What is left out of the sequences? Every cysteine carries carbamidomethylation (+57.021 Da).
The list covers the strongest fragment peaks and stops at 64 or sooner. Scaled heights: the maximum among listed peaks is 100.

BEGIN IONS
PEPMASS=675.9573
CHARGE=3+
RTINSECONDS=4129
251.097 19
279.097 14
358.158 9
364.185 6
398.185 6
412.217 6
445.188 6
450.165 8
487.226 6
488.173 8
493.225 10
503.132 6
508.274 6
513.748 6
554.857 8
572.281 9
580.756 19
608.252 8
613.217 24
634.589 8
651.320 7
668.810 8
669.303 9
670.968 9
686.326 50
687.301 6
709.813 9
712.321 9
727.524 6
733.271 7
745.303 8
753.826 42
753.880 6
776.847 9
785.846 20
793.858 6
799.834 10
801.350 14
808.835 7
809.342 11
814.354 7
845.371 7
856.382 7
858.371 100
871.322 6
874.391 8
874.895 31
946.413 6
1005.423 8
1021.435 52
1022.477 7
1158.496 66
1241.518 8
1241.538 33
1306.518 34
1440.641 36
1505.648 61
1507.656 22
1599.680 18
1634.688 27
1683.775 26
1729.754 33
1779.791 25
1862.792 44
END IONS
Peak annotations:
572.281,y4
686.326,y5
801.350,y6
858.371,y7
1021.435,y8
1158.496,y9
709.813,y11++
1505.648,y12
1634.688,y13
874.391,y14++
1862.792,y15
279.097,b2
608.252,b5
1005.423,b8
669.303,y5-NH3
1241.538,y10-CH4SO
808.835,y13-H2O++
1683.775,y14-CH4SO
1729.754,y14-H2O
364.185,a3
358.158,internal DLE
398.185,internal IM(ox)H
809.342,y13-H2O++ M+1
Best match: YDLESIM(ox)HYGDNYFSR
Confidence: very strong
Mods: oxidation on M7
Chemical formula: C90H124N22O30S
Calculated monoisotopic mass: 2024.8574 Da
Precursor mass error: -3.6 ppm
Intensity explained: 54%
Bond coverage: 11 of 15
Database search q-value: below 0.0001
Precursor neutral mass: 2024.850 Da
Order not fixed by the main ion series: I6-M7, Y13-R16

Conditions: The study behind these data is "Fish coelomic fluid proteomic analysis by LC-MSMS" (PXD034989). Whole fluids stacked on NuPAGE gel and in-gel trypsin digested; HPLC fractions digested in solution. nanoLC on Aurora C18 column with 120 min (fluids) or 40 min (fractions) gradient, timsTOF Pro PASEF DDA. Digestion of the proteins employed trypsin. Acquisition instrument: timsTOF Pro.